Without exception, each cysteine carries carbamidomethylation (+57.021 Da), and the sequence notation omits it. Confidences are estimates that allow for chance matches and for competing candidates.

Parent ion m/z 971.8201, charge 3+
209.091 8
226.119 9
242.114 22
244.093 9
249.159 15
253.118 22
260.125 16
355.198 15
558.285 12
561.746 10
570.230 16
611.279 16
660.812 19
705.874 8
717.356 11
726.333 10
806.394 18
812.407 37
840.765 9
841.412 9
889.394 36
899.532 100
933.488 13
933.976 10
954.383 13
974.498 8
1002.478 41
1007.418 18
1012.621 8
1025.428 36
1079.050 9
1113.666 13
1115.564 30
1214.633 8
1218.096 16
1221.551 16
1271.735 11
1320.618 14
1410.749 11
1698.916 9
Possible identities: {"ENASSGEHAAAPVVLLYRPGHYDILYA": 0.90}
Modifications: none | Theoretical neutral mass: 2912.4457 Da | Intensity explained: 33% | Observed mass: 2912.438 Da | Order taken from the database: E1-N2, A3-A10, L16-R18, P19-H21, Y22-D23, Y26-A27
Ion assignments: b2 244.093; y2 253.118; b12^2+ 561.746; internal PGHYD 570.230; b13^2+ 611.279; b14^2+ 660.812; b15^2+ 717.356; b18^2+ 933.488; b10 954.383; b11-18 1007.418; b11 1025.428; b21^2+ 1079.050; b23^2+ 1218.096; b13 1221.551; b14 1320.618

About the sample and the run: The analysed material came from Echinococcus multilocularis. The enzyme used for digestion was trypsin. Fragmentation used: HCD.